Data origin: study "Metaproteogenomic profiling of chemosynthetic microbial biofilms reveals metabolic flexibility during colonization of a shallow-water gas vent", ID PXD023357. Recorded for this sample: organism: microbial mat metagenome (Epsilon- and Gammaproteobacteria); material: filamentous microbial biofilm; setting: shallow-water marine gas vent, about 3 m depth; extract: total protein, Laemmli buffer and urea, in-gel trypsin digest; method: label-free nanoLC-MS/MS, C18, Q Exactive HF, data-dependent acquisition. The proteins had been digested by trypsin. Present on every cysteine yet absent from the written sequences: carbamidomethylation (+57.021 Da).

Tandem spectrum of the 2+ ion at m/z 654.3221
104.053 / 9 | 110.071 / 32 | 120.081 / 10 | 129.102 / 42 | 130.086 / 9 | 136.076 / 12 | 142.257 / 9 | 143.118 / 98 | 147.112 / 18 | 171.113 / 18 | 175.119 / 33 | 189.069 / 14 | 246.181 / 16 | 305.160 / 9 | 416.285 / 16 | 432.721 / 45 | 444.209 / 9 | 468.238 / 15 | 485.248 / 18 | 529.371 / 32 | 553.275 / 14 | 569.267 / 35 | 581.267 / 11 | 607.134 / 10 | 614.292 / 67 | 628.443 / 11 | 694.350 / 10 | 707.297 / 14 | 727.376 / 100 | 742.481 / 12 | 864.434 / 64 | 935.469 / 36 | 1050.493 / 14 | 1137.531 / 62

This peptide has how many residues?
Residues: 11.

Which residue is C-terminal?
That is arginine (R).

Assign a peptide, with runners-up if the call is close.
GLSDAHIEYFR [99%]

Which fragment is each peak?
y1 = 175.119, y3 = 485.248, y4 = 614.292, y5 = 727.376, y6 = 864.434, y6^2 = 432.721, y7 = 935.469, y7^2 = 468.238, y8 = 1050.493, y9 = 1137.531, y9^2 = 569.267, b2 = 171.113, b5 = 444.209, b6 = 581.267, b7 = 694.350, y2-17 = 305.160, a2 = 143.118, a6 = 553.275, H immonium = 110.071, F immonium = 120.081, Y immonium = 136.076

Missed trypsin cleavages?
There are none.

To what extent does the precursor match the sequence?
theoretical_mz=654.3226; error=-0.7 ppm.

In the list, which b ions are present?
b2, b5, b6 and b7.